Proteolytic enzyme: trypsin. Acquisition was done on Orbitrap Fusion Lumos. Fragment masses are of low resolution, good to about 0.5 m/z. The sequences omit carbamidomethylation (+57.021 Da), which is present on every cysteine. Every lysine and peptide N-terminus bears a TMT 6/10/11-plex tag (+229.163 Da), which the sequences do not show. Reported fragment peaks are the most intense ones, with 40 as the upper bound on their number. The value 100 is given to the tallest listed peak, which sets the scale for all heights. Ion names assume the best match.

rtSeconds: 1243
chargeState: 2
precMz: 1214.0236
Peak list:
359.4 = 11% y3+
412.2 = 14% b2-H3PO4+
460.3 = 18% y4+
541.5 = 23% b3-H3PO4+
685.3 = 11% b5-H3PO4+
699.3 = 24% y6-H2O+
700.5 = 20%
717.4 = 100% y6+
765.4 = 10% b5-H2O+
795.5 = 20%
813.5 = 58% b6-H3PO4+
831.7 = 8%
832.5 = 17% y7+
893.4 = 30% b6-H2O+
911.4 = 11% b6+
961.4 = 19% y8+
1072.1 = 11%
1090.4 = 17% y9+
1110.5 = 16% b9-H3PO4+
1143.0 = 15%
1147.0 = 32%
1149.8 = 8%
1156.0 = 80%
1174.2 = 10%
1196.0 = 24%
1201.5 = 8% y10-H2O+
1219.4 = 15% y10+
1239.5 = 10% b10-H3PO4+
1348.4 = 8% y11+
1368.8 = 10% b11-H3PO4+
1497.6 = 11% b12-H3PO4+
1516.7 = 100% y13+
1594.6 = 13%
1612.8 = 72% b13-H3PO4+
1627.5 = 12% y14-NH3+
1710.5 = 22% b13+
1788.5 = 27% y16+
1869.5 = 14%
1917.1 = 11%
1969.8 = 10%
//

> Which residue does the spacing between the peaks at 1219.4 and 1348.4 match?
Difference 129.0, in line with glutamate (E) (residue mass 129.0).

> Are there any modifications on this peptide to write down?
Yes. To be listed: phosphorylation on S2.

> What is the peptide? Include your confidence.
LS[Phospho]EGSQPAEEEEDQETPSR (confidence 0.98)

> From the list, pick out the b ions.
b6 and b13.

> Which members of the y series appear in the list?
y3, y4, y6, y7, y8, y9, y10, y11, y13 and y16.